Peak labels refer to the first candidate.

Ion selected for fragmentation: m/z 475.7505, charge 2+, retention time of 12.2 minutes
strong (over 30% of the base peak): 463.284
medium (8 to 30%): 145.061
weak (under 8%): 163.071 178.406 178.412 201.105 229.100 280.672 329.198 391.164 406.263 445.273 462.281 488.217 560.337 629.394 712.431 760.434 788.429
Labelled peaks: 463.284: b2, 145.061: y2-H2O, 560.337: b3, 163.071: y2, 406.263: b1, 445.273: b2-H2O, 760.434: a5, 788.429: b5, 201.105: internal-PM-CO, 229.100: internal-PM, 391.164: y4, 488.217: y5
First choice: [+304.2071]-TGPPMGS [strong]
Elemental formula: C34[13C]7H68N8[15N]2O13S
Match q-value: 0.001
From protein: Eukaryotic translation initiation factor 4H (EIF4H, Q15056)
Measured neutral mass: 949.486 Da
Residues whose order the peaks leave open: P4-M5, G6-S7

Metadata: Sample species: Homo sapiens. Sample details: strain: HCT116; material: cell lysate; extract: soluble fraction after 48-58 °C heat gradient; multiplexed treatments: water control, O-acetyl-ADP-ribose, ADP-ribose, nicotinamide, NAD, AMP (1 mM each). Proteolysis: trypsin. Run on Orbitrap Fusion Lumos, fragmented with HCD.